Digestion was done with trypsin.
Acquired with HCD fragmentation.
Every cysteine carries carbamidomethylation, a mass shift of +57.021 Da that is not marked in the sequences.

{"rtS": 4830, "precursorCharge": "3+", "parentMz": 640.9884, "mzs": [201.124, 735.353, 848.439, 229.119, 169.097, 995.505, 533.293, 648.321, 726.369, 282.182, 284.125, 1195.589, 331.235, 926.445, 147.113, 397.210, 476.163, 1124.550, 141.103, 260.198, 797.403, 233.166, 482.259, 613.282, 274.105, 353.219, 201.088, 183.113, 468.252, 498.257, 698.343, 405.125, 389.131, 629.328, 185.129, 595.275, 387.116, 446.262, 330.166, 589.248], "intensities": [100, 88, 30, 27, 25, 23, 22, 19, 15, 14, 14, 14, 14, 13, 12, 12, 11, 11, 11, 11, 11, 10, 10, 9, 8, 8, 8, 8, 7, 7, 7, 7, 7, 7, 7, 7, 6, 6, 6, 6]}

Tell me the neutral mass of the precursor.
(m/z − 1.00728) × 3 = 1919.943 Da.

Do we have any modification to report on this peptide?
The answer is no.

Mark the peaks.
147.113 is y1, 260.198 is y2, 331.235 is y3, 446.262 is y4, 533.293 is y5, 648.321 is y6, 735.353 is y7, 848.439 is y8, 995.505 is y9, 498.257 is y9^2+, 1124.550 is y10, 1195.589 is y11, 229.119 is b2, 330.166 is b3, 613.282 is b6, 726.369 is b7, 797.403 is b8, 926.445 is b9, 595.275 is b6-H2O, 201.124 is a2, 141.103 is int(PA-CO), 169.097 is int(PA), 185.129 is int(AL), 201.088 is int(AE), 274.105 is int(SDA), 282.182 is int(PAL), 284.125 is int(DPA), 353.219 is int(PALA), 389.131 is int(DSDA), 397.210 is int(DPAL), 405.125 is int(SDSD), 482.259 is int(PALAE), 629.328 is int(PALAEF)

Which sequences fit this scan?
  DLTDPALAEFLSDSDALK [secure, 99%]

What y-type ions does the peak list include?
y1, y2, y3, y4, y5, y6, y7, y8, y9, y10 and y11.